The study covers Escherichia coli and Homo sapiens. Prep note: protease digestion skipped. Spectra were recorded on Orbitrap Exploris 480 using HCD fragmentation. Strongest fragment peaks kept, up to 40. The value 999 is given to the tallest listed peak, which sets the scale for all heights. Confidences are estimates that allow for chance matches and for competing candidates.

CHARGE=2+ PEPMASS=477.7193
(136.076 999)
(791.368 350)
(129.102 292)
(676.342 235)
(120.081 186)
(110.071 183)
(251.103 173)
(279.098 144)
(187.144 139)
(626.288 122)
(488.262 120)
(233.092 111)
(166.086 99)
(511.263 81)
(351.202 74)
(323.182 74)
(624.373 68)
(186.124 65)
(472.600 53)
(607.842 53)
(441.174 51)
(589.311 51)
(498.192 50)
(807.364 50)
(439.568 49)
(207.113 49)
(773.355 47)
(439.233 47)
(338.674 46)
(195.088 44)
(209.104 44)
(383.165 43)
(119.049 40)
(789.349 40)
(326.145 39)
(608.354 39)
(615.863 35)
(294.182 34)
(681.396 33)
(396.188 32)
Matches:
1. YDSTHGKF | 0.99
Elemental formula: C43H59N11O14
Calculated monoisotopic mass: 953.4243 Da
Explained intensity: 70%
Bond coverage: 7 of 7
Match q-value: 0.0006
Protein: Glyceraldehyde-3-phosphate dehydrogenase (GAPDH, P04406)
Position in protein: 49-56
Fragment ions:
110.07  imm H
120.08  imm F
136.08  imm Y
166.09  y1
186.12  int(GK)
195.09  int(HG)
251.10  a2
279.10  b2
294.18  y2
323.18  int(HGK)
326.15  int(STH)
338.67  y6^2
351.20  y3
383.17  int(STHG)
396.19  y7^2
441.17  int(DSTH)
488.26  y4
589.31  y5
676.34  y6
773.36  y7-H2O
789.35  b7
791.37  y7